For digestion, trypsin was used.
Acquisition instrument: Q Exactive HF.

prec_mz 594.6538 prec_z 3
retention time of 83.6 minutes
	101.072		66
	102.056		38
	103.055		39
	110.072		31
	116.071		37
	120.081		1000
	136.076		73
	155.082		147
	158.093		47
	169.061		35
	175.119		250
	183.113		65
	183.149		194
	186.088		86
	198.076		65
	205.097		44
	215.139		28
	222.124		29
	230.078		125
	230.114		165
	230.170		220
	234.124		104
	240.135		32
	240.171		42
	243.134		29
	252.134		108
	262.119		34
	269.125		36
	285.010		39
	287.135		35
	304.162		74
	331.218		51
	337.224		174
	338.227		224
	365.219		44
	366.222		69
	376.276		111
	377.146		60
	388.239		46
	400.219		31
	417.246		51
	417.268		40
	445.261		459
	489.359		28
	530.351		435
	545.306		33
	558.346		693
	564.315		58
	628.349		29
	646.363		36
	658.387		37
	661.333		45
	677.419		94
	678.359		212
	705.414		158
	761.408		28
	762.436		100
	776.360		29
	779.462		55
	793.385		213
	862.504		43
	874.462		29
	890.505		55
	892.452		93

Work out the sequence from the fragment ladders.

Neutral precursor mass: 1780.940 Da, from m/z 594.6538 at charge 3+.

y series, reading in from the C-terminus, initial value water plus a proton (19.018):
y1 175.119: +156.101 = R
y2 304.162: +129.043 = E
y3 417.246: +113.084 = L/I
y4 564.315: +147.069 = F
y5 678.359: +114.044 = N
y6 793.385: +115.026 = D
y7 892.452: +99.067 = V
The last y ion falls 889.49 short of MH+, which corresponds to unidentified residues

In the b series, reading runs from the N-terminus and begins at a proton (1.007):
b1 331.218: +330.211 = T with the terminal +229.16
b2 388.239: +57.021 = G
b3 445.261: +57.022 = G
b4 558.346: +113.085 = L/I
b5 705.414: +147.068 = F
b6 762.436: +57.022 = G

Between the cleavages of b 762.436 and y 892.452, by the precursor mass: 128.07 = Q

The match is [TMT6plex]-TGGLFGQVDNFLER (calculated mass 1780.931 Da). Note that the steps do not separate L from I.

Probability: 0.99
Ions assigned:
101.07 → imm. Q
102.06 → imm. E
120.08 → imm. F
158.09 → y1-NH3
175.12 → y1
186.09 → internal-GQ
205.10 → internal-FG
215.14 → internal-LE-CO
230.08 → internal-DN
230.17 → whole tag
234.12 → internal-NF-CO
243.13 → internal-LE
262.12 → internal-NF
287.14 → y2-NH3
304.16 → y2
331.22 → b1
377.15 → internal-DNF
388.24 → b2
400.22 → y3-NH3
417.25 → y3
417.27 → a3
445.26 → b3
530.35 → a4
558.35 → b4
564.32 → y4
661.33 → y5-NH3
677.42 → a5
678.36 → y5
705.41 → b5
762.44 → b6
776.36 → y6-NH3
793.39 → y6
892.45 → y7